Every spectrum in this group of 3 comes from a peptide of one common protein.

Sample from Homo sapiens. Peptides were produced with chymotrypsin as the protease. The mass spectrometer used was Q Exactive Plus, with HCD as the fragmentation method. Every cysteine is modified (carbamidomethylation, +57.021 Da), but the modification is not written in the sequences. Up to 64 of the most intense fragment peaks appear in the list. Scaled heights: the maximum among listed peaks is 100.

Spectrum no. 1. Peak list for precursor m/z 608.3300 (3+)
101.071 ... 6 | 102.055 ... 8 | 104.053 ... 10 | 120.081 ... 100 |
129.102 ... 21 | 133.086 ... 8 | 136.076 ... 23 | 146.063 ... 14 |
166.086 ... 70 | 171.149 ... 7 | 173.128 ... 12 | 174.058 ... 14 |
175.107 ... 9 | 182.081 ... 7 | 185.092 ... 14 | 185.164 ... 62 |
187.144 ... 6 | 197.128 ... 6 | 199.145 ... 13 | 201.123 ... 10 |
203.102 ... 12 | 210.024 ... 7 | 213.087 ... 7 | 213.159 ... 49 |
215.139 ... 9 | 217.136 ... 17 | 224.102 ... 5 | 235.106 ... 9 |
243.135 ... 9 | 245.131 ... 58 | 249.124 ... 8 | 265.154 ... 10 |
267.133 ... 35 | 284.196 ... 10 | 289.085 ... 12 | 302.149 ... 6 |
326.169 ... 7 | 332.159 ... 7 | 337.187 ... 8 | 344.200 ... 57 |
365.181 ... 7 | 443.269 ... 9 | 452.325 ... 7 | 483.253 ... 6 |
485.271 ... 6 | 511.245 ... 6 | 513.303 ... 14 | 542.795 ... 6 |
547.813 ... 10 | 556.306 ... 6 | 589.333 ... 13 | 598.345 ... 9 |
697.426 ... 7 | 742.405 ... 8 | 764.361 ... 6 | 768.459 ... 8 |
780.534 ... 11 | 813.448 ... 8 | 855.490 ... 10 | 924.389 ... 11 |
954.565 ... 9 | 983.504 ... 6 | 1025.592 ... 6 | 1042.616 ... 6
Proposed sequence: VLAADKVASVASTLETTF
Posterior probability: 0.99
Fragment ions: 166.086 = y1, 267.133 = y2, 213.159 = b2, 284.196 = b3, 697.426 = b7, 768.459 = b8, 855.490 = b9, 954.565 = b10, 1025.592 = b11, 513.303 = b11++, 249.124 = y2-H2O, 547.813 = b12-H2O++, 185.164 = a2, 175.107 = int(TT-CO), 185.092 = int(TT-H2O), 187.144 = int(TL-CO), 197.128 = int(TL-H2O), 203.102 = int(TT), 215.139 = int(TL), 243.135 = int(LE), 102.055 = imm E, 120.081 = imm F

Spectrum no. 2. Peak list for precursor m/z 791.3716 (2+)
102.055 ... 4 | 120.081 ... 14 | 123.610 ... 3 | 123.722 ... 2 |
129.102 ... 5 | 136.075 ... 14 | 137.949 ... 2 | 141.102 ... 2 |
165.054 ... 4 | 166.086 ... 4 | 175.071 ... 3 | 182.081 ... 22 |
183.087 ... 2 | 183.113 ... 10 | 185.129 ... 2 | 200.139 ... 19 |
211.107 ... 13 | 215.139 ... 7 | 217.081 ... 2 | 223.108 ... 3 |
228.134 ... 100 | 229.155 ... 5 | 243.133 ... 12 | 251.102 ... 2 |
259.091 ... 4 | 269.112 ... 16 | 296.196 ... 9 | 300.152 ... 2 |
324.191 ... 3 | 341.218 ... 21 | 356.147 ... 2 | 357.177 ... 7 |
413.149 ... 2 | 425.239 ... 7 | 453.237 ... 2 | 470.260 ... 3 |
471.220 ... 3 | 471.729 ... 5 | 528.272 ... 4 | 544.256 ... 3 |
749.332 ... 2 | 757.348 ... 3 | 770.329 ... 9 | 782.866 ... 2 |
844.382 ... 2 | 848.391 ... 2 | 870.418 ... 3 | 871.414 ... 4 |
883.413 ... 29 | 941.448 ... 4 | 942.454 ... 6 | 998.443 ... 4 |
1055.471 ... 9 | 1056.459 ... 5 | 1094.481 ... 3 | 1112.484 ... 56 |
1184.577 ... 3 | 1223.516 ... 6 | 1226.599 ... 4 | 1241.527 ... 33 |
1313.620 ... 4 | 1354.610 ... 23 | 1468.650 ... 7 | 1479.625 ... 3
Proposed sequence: INLEGGDIREESSY
Posterior probability: 0.99
Fragment ions: 182.081 = y1, 269.112 = y2, 356.147 = y3, 770.329 = y6, 883.413 = y7, 998.443 = y8, 1055.471 = y9, 1112.484 = y10, 1241.527 = y11, 1354.610 = y12, 1468.650 = y13, 228.134 = b2, 341.218 = b3, 470.260 = b4, 1226.599 = b11, 1313.620 = b12, 251.102 = y2-H2O, 1094.481 = y10-H2O, 1223.516 = y11-H2O, 211.107 = b2-NH3, 324.191 = b3-NH3, 453.237 = b4-NH3, 200.139 = a2, 782.866 = p-NH3++, 175.071 = int(SS), 215.139 = int(LE-CO), 217.081 = int(ES), 243.133 = int(LE), 259.091 = int(EE), 300.152 = int(LEG), 357.177 = int(NLE), 102.055 = imm E, 136.075 = imm Y

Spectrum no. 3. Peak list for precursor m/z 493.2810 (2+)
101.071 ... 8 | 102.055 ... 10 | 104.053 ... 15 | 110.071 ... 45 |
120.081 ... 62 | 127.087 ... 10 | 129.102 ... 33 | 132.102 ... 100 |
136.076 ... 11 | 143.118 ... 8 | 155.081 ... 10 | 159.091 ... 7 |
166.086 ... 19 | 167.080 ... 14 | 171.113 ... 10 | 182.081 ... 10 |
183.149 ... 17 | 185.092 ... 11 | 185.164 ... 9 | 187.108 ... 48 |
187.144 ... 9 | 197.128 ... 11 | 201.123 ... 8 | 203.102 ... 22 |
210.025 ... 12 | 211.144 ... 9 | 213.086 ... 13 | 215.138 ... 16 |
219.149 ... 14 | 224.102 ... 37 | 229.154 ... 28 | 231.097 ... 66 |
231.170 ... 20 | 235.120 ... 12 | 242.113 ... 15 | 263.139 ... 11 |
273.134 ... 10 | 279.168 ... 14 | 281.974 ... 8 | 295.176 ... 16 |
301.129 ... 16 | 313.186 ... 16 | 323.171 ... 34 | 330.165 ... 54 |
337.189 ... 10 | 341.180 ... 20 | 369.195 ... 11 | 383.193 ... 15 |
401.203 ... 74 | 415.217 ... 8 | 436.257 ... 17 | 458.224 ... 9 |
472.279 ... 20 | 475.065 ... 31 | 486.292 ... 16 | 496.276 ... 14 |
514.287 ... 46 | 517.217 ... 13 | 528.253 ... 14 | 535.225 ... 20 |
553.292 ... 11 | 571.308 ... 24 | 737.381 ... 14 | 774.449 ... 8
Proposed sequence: TEVAIGPSVL
Posterior probability: 0.99
Fragment ions: 132.102 = y1, 231.170 = y2, 472.279 = y5, 231.097 = b2, 330.165 = b3, 401.203 = b4, 514.287 = b5, 571.308 = b6, 213.086 = b2-H2O, 383.193 = b4-H2O, 496.276 = b5-H2O, 553.292 = b6-H2O, 737.381 = b8-H2O, 203.102 = a2, 486.292 = a5, 224.102 = int(GPS-H2O), 242.113 = int(GPS), 341.180 = int(GPSV), 102.055 = imm E

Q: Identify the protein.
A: Isoleucine--tRNA ligase, mitochondrial (IARS2, Q9NSE4).

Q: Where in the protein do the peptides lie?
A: VLAADKVASVASTLETTF (331-348), TEVAIGPSVL (707-716), INLEGGDIREESSY (962-975).

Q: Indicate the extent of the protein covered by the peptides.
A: 4%, that is 42 of 1012 residues.